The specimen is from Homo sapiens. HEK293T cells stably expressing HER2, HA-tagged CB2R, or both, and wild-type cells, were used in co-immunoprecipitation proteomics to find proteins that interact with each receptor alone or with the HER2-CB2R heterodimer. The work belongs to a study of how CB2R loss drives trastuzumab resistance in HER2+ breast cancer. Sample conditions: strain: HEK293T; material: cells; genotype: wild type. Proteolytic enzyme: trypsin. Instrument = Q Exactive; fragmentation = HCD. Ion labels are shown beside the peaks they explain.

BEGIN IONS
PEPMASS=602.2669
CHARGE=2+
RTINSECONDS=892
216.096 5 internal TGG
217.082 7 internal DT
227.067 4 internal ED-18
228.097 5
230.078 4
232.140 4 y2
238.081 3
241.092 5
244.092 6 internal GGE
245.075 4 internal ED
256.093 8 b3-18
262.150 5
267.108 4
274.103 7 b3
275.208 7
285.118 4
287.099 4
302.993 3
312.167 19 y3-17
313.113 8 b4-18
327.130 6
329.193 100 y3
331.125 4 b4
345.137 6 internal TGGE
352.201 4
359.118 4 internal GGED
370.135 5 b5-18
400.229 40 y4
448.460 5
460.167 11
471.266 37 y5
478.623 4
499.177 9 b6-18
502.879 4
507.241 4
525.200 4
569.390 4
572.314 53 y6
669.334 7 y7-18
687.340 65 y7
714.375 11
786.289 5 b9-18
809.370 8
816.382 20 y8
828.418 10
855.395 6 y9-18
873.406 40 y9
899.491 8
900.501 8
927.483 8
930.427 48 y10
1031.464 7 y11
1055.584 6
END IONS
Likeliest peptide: GDTGGEDTAAPGR (confident)
Modified residues: none
Formula: C46H74N16O22
Precursor mass error: +2.4 ppm
Order taken from the database: G1-D2, G12-R13
Likely interfering peptide: LRSEIDNVKK, 2+, precursor 601.35. Ions: y2 275.208, b6 714.375, b7 828.418, b8 927.483, b9 1055.584